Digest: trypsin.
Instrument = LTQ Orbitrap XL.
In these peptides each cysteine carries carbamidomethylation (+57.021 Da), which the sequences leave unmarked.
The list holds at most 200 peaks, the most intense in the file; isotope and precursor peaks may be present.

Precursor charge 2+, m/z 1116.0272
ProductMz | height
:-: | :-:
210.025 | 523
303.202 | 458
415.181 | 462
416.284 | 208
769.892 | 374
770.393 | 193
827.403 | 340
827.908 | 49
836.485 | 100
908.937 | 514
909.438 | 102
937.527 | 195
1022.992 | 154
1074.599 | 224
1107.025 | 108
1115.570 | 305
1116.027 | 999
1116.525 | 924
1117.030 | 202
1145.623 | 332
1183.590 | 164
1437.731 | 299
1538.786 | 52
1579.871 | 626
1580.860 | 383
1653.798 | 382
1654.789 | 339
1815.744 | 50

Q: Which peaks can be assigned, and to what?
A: 303.20 = y3, 416.28 = y4, 836.49 = y8, 937.53 = y9, 1074.60 = y10, 1145.62 = y11, 1437.73 = y13, 1538.79 = y14, 769.89 = y14²⁺, 1653.80 = y15, 827.40 = y15²⁺, 908.94 = y16²⁺, 1022.99 = y18²⁺, 415.18 = b4, 1815.74 = b16, 1107.03 = p-H2O²⁺, 1116.03 = p²⁺, 770.39 = y14²⁺+i, 827.91 = y15²⁺+i, 909.44 = y16²⁺+i, 1116.53 = p²⁺+i, 1117.03 = p²⁺+2i, 1654.79 = y15+i

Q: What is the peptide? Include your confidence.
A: ADIDYN(+0.98)TYEAHTTYGVIGVK [0.99]

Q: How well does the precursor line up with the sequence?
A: m/z calculated: 1116.0288. Resulting error: -1.4 ppm.

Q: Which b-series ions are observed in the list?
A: b4 and b16.

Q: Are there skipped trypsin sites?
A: No, none.